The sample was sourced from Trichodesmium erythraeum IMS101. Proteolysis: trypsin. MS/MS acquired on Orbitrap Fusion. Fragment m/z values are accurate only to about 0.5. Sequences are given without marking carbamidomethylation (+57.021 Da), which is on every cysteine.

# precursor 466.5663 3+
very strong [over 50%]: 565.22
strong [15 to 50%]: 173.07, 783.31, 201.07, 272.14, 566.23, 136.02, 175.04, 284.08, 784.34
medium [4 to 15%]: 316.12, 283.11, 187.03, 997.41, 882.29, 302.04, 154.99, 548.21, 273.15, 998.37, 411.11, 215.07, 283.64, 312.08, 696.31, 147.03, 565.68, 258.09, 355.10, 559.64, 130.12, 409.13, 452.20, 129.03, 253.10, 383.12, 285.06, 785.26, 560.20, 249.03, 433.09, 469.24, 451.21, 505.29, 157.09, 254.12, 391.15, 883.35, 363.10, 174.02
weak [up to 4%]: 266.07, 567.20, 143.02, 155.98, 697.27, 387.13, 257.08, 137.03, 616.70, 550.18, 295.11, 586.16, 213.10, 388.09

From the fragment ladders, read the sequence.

For precursor m/z 466.5663 and charge 3+: neutral mass 1396.677 Da.

y ions read from the C-terminal end; the starting point is water plus a proton (19.018):
y1 175.04: +156.02 = R
y2 312.08: +137.04 = H
y3 411.11: +99.03 = V
y5 565.22: +154.11 = a gap consistent with G + P
y6 696.31: +131.09 = M
y7 783.31: +87.00 = S
y8 882.29: +98.98 = V
y9 997.41: +115.12 = D
Taking the last y ion from MH+ leaves 400.27 = unidentified residues

The b-ion series, read from the N-terminus, with a start of 1.007 (one proton):
b2 201.07: +200.06 = a gap consistent with A + E, or L/I + S, or T + V
b3 302.04: +100.97 = T

b 302.04 plus y 997.41 differs from the neutral mass plus two protons by 99.24 = V

Sequence with mass gaps: {200.06}TVDVSM{154.11}VHR.

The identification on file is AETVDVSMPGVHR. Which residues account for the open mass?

- AE: calculated 200.080, observed 200.06
- PG: calculated 154.074, observed 154.11
The whole peptide comes to 1396.677 Da, against 1396.677 measured.

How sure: 0.99
Fragment ions:
y(5) 565.22
a(2) 173.07
y(7) 783.31
b(2) 201.07
y(1) 175.04
b(3)-H2O 284.08
y(7) isotope 784.34
y(5)++ 283.11
y(9) 997.41
y(8) 882.29
b(3) 302.04
y(5)-NH3 548.21
y(9) isotope 998.37
y(3) 411.11
y(2) 312.08
y(6) 696.31
y(8) isotope 883.35
y(6) isotope 697.27